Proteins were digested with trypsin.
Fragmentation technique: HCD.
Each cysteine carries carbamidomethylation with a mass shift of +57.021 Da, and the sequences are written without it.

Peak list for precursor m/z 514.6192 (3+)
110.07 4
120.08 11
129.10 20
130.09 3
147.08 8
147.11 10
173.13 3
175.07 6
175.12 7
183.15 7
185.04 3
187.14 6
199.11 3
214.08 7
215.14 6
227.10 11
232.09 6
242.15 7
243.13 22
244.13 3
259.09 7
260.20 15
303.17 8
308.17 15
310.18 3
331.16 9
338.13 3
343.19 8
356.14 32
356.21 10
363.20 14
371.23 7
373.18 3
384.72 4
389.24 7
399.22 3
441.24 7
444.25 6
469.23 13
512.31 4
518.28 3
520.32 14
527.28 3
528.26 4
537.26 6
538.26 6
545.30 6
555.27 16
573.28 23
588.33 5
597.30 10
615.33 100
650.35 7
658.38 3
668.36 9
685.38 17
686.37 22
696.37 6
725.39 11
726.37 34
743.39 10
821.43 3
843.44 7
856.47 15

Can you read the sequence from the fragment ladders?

The neutral mass of the precursor (m/z 514.6192, 3+) is 1540.836 Da.

For the y series, read from the C-terminus and start from water plus a proton (19.018):
y1 147.11: +128.09 = K
y2 260.20: +113.09 = L/I
y3 389.24: +129.04 = E
y4 518.28: +129.04 = E
y5 615.33: +97.05 = P
y6 743.39: +128.06 = Q
y7 856.47: +113.08 = L/I
Step from the last y ion to MH+: 685.37 = a gap, not read here

Here is the b series, read from the N-terminus and starting from a proton (1.007):
b2 175.07: +174.06 = a mass that would fit S + S
b3 232.09: +57.02 = G
b4 331.16: +99.07 = V
b5 444.25: +113.09 = L/I
b6 573.28: +129.03 = E
b7 686.37: +113.09 = L/I

Partial sequence: <174.06>GVLELLQPEELK. L stands for leucine or isoleucine, which have the same mass.

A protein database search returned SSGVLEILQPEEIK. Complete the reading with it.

- SS: calculated 174.064, observed 174.06
Total: 1540.835 Da calculated, 1540.836 Da from the precursor.

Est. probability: 99%
Peak labels: 129.10 y1-H2O, 130.09 y1-NH3, 147.08 a2, 147.11 y1, 175.07 b2, 199.11 internal-PE-CO, 214.08 b3-H2O, 215.14 internal-LE-CO, 227.10 internal-PE, 232.09 b3, 242.15 internal-LQ, 243.13 internal-LE, 259.09 internal-EE, 260.20 y2, 303.17 a4, 308.17 y5^2+, 331.16 b4, 338.13 internal-PEE-H2O, 356.14 internal-PEE, 356.21 internal-LEI, 363.20 y6-H2O^2+, 371.23 y3-H2O, 389.24 y3, 399.22 internal-GVLE, 444.25 b5, 469.23 internal-PEEI, 518.28 y4, 545.30 a6, 555.27 b6-H2O, 573.28 b6, 615.33 y5, 658.38 a7, 668.36 b7-H2O, 686.37 b7, 725.39 y6-H2O, 726.37 y6-NH3, 743.39 y6, 856.47 y7